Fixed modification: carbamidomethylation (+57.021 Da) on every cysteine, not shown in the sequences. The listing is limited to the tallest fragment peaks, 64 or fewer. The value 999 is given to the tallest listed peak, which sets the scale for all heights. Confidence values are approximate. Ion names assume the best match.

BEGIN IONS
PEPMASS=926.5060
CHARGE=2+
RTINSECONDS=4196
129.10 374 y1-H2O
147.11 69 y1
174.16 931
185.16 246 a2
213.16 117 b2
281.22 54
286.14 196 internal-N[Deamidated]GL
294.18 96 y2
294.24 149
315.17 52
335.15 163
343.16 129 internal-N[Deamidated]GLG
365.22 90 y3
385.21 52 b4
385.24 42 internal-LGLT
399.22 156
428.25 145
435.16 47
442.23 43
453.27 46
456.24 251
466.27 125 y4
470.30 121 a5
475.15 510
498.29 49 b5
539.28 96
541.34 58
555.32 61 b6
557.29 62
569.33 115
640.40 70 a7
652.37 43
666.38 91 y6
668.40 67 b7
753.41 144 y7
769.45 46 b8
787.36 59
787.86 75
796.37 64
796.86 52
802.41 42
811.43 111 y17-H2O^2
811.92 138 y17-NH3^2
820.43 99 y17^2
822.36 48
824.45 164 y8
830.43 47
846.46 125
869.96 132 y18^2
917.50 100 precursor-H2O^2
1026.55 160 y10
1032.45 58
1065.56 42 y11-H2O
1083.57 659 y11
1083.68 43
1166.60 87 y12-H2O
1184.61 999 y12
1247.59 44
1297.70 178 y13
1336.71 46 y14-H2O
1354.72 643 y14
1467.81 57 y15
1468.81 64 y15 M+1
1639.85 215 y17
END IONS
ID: LVN[Deamidated]GLGLTGTTASSLTAFK (prob. 98%)
Modifications: deamidation on N3
Calculated mass: 1850.9989 Da
Error: -0.8 ppm
Bonds covered: 15 of 18

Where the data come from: The sample is from Candida albicans. Experimental condition: strain: SC5314; material: biofilm-derived extracellular vesicles; medium: RPMI 1640 with HEPES; time: 48 h biofilm growth. For digestion, trypsin was used. Data were collected on Q Exactive HF.